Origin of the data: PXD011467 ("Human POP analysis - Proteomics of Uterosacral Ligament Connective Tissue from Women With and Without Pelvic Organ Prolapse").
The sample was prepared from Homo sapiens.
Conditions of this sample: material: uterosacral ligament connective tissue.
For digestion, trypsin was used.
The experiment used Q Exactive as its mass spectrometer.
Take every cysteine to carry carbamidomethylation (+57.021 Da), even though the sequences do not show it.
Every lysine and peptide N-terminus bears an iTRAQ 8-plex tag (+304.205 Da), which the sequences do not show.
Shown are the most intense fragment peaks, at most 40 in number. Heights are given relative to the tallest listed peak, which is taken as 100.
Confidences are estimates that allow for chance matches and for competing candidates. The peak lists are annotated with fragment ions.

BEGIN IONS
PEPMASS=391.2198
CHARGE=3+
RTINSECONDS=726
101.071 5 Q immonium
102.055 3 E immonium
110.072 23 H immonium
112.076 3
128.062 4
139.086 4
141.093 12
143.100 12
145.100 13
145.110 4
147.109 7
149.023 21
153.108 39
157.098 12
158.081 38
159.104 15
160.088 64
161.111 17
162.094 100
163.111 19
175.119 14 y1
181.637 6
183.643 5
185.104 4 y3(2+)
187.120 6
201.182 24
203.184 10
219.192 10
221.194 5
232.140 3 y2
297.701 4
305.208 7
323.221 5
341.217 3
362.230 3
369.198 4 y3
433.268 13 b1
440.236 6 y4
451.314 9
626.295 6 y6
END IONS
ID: QLGEAHGR
Match confidence: probable, 90%
Modifications: only the fixed ones
Molecular formula: C42[13C]7H82N17[15N]O15
Theoretical neutral mass: 1170.6412 Da
Mass error: -3.1 ppm
Cleavages seen: 6 of 7
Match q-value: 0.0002
Neutral mass: 1170.638 Da